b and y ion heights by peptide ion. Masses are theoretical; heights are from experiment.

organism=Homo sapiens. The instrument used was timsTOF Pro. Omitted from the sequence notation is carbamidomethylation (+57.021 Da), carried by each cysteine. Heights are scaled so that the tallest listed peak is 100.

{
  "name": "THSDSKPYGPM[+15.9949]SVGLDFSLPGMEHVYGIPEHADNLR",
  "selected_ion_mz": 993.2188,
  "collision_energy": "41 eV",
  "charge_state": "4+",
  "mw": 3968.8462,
  "mz": [441.173,476.236,588.310,652.782,656.300,702.317,725.369,753.353,916.416,951.464,1018.475,1121.570,1199.068,1225.554,1284.633,1304.558,1333.655,1383.702,1691.779],
  "rel_int": [28,55,55,54,40,100,8,33,19,28,31,14,40,34,20,22,24,13,33],
  "assignment": ["b4","y8 2+","y5","b12 2+","b6","b13 2+","y6","b7","b8","y8","b19 2+","y10","y21 2+","b23 2+","y11","b12","y24 2+","y12","b31 2+"]
}

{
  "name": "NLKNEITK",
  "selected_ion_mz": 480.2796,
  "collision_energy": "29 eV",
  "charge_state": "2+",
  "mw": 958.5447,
  "mz": [248.160,361.245,490.287,599.315,604.330,712.399,732.425,813.446,845.509],
  "rel_int": [5,50,39,95,39,70,100,12,51],
  "assignment": ["y2","y3","y4","b5","y5","b6","y6","b7","y7"]
}

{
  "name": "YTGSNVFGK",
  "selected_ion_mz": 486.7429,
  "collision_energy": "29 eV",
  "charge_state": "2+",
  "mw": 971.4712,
  "mz": [351.203,450.271,564.314,651.346,708.367,809.415],
  "rel_int": [62,18,63,22,78,100],
  "assignment": ["y3","y4","y5","y6","y7","y8"]
}

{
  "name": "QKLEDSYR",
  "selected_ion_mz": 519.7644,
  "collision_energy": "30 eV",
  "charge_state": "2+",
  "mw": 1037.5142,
  "mz": [338.182,370.245,425.214,499.287,540.241,614.314,669.284,782.368,910.463],
  "rel_int": [8,22,35,10,33,33,30,100,31],
  "assignment": ["y2","b3","y3","b4","y4","b5","y5","y6","y7"]
}

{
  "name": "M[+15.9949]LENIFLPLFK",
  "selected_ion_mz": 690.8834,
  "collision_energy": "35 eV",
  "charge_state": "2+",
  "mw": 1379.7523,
  "mz": [390.169,504.212,504.318,617.296,617.402,764.471,877.555,974.502,991.598,1120.640],
  "rel_int": [86,95,94,76,86,100,56,32,46,61],
  "assignment": ["b3","b4","y4","b5","y5","y6","y7","b8","y8","y9"]
}

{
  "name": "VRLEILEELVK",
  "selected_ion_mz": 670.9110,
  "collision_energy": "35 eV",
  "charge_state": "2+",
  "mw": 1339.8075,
  "mz": [246.181,488.308,498.303,611.388,617.350,724.472,853.514,972.561,982.557,1085.645,1095.641,1194.709],
  "rel_int": [96,28,51,61,49,15,85,62,100,22,28,56],
  "assignment": ["y2","y4","b4","b5","y5","b6","b7","y8","b8","y9","b9","b10"]
}

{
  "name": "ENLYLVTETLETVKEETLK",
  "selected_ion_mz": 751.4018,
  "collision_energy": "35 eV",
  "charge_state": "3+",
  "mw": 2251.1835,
  "mz": [244.093,357.177,520.240,633.324,710.383,732.393,747.425,760.906,810.441,846.493,866.983,948.514,1005.056,1062.078,1076.583,1189.667],
  "rel_int": [58,58,29,46,45,74,44,66,100,41,58,58,53,49,34,39],
  "assignment": ["b2","b3","b4","b5","y12 2+","b6","y6","y13 2+","y14 2+","y7","y15 2+","y16 2+","y17 2+","y18 2+","y9","y10"]
}

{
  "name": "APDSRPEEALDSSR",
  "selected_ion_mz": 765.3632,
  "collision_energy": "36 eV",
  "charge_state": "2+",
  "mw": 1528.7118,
  "mz": [527.257,624.310,753.353,1003.469,1181.543],
  "rel_int": [99,100,71,25,83],
  "assignment": ["b5","b6","b7","y9","b11"]
}